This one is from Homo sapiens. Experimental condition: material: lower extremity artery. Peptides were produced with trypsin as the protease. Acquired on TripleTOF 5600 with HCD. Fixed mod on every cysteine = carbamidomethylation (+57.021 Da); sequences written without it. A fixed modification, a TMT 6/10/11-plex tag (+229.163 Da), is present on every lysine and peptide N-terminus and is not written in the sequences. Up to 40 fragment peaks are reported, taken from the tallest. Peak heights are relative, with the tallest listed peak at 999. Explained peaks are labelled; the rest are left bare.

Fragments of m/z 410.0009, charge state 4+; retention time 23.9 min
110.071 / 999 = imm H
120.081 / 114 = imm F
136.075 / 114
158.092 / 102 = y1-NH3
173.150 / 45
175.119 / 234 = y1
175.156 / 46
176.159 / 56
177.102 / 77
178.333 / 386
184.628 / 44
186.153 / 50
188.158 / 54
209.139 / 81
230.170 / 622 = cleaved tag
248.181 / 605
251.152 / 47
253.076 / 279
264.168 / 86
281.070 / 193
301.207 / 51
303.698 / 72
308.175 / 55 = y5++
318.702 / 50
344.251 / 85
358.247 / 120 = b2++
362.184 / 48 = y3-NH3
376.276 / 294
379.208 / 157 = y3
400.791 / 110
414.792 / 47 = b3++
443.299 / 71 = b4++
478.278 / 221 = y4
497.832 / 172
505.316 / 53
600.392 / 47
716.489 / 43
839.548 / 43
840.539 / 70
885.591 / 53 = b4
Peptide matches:
* KQLGHHVGFR, almost certain
PTMs: only the fixed ones; Theoretical neutral mass: 1635.9727 Da; Precursor mass error: +1.1 ppm; Intensity explained: 47%; Backbone bonds with an ion: 7 of 9; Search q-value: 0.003